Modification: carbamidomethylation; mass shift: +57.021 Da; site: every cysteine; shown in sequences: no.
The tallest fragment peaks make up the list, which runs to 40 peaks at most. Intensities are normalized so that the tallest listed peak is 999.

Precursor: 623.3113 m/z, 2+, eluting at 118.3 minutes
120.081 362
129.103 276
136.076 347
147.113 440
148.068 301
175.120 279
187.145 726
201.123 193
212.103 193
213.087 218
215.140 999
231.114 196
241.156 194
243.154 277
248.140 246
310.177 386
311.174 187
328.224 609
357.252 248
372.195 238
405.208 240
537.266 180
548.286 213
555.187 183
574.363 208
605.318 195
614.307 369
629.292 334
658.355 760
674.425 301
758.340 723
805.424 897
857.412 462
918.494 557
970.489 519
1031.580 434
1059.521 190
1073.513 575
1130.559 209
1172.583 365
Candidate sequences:
1. QFLVEFGDYK, high, 99%
Chemical formula: C60H84N12O17
Calculated mass: 1244.6077 Da
Error: +0.2 ppm
Explained intensity: 32%
Backbone bonds with an ion: 6 of 9
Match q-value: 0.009
Organism: Caenorhabditis elegans
Precursor neutral mass: 1244.608 Da
Identified fragments: 120.081 = imm F, 129.103 = y1-H2O, 136.076 = imm Y, 147.113 = y1, 248.140 = a2, 310.177 = y2, 372.195 = b3-NH3, 614.307 = parent-H2O++, 629.292 = y5, 758.340 = y6, 857.412 = y7, 970.489 = y8

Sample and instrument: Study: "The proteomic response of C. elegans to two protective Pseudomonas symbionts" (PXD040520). Sample origin: Caenorhabditis elegans. Sample details: material: whole body; genotype: wild type; treatment: Escherichia coli OP50 (control); time: 12 h post L4 (young adult); medium: peptone-free medium plates. Digestion enzyme: trypsin. MS2 spectra: HCD, acquired on Orbitrap Fusion Lumos.